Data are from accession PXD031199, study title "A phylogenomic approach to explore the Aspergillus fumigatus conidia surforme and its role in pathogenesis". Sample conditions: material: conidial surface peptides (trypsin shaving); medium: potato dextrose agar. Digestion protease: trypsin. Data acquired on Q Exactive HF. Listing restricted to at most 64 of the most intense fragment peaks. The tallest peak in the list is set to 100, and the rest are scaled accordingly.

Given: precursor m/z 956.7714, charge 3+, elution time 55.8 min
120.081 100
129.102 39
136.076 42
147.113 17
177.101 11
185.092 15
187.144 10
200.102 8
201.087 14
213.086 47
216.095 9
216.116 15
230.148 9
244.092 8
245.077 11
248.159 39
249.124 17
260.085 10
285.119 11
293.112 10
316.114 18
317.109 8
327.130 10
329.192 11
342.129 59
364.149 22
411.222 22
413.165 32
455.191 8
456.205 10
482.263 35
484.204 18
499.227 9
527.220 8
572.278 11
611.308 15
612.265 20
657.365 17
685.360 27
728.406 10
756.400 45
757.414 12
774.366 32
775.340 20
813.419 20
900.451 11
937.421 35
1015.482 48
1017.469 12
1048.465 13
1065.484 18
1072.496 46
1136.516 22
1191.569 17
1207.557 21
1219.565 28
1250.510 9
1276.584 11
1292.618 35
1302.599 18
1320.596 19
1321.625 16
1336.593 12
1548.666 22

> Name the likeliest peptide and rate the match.
TARENLAGSDGFTPDEAAQYYEAYTK
Confidence: high, 99%

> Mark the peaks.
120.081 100 immonium F
129.102 39 y1-H2O
136.076 42 immonium Y
147.113 17 y1
177.101 11 ?
185.092 15 int. PD-CO
187.144 10 ?
200.102 8 int. AQ
201.087 14 int. EA
213.086 47 int. PD
216.095 9 int. AGS
216.116 15 ?
230.148 9 y2-H2O
244.092 8 int. EN
245.077 11 int. DE
248.159 39 y2
249.124 17 int. FT
260.085 10 int. GSD
285.119 11 ?
293.112 10 int. YE
316.114 18 int. DEA
317.109 8 int. GSDG
327.130 10 int. YY
329.192 11 b3
342.129 59 int. PDE
364.149 22 int. YEA
411.222 22 y3
413.165 32 int. PDEA
455.191 8 int. QYY
456.205 10 ?
482.263 35 y4
484.204 18 int. PDEAA
499.227 9 ?
527.220 8 ?
572.278 11 b5
611.308 15 y5
612.265 20 ?
657.365 17 a6
685.360 27 b6
728.406 10 a7
756.400 45 b7
757.414 12 ?
774.366 32 y6
775.340 20 ?
813.419 20 b8
900.451 11 b9
937.421 35 y7
1015.482 48 b10
1017.469 12 ?
1048.465 13 y8-NH3
1065.484 18 y8
1072.496 46 b11
1136.516 22 y9
1191.569 17 a12
1207.557 21 y10
1219.565 28 b12
1250.510 9 ?
1276.584 11 ?
1292.618 35 a13
1302.599 18 b13-H2O
1320.596 19 b13
1321.625 16 ?
1336.593 12 y11
1548.666 22 y13

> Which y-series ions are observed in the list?
y1, y2, y3, y4, y5, y6, y7, y8, y9, y10, y11 and y13.

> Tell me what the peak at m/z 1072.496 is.
Identity of m/z 1072.496: b11 - the first 11 residues (TARENLAGSDG), charge 1+.

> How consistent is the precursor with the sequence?
Compared with the calculated m/z (956.7701), the error amounts to +1.3 ppm.

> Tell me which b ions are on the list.
b3, b5, b6, b7, b8, b9, b10, b11, b12 and b13.